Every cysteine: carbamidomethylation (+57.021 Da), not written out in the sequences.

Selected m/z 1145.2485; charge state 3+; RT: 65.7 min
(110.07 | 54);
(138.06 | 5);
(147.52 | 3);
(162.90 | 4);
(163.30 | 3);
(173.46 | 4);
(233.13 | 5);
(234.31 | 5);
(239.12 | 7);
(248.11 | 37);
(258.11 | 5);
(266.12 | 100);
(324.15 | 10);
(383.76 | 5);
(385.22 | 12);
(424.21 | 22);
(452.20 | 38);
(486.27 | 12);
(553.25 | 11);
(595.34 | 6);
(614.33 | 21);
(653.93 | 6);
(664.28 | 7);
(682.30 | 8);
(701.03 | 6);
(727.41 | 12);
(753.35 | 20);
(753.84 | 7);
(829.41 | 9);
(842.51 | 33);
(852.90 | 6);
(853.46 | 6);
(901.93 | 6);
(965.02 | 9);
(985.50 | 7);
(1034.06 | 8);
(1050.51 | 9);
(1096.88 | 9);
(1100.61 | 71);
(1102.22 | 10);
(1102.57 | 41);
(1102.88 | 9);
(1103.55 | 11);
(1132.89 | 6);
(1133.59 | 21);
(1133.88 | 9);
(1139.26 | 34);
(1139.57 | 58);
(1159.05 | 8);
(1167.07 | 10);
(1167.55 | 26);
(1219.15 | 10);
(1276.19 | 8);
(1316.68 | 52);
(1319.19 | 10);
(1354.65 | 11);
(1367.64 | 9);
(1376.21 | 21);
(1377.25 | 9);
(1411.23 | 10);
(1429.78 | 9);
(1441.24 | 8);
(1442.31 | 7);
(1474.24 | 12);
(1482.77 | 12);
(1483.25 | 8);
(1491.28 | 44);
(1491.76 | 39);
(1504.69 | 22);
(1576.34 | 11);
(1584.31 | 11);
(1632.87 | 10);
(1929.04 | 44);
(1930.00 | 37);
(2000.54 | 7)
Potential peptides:
* GAHWTENSLGNSLHPTVTTISEPYIIQTHTK isolated at M+1 [highly likely, 90%]
Modified residues: none; Chemical formula: C152H234N42O49; Bonds covered: 17 of 30; Protein: Leucine-rich repeat-containing protein 4 (LRRC4, Q9HBW1); Observed mass: 3432.724 Da (M+1 peak)
Identified fragments: 385.22 [y3], 486.27 [y4], 614.33 [y5], 727.41 [y6], 1100.61 [y9], 1316.68 [y11], 1429.78 [y12], 1929.04 [y17], 965.02 [y17++], 1133.59 [y20++], 1219.15 [y22++], 1319.19 [y24++], 1376.21 [y25++], 1491.28 [y27++], 1584.31 [y28++], 1102.22 [y29+++], 266.12 [b3], 452.20 [b4], 553.25 [b5], 682.30 [b6], 1367.64 [b13], 1504.69 [b14], 1167.07 [b22++], 1474.24 [b27++], 1482.77 [y27-NH3++], 248.11 [b3-H2O], 664.28 [b6-H2O], 1050.51 [b20-NH3++], 424.21 [a4], 239.12 [internal TH], 324.15 [internal HW], 110.07 [H immonium]

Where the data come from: The sample was obtained from Homo sapiens. Ion dissociation was performed by HCD.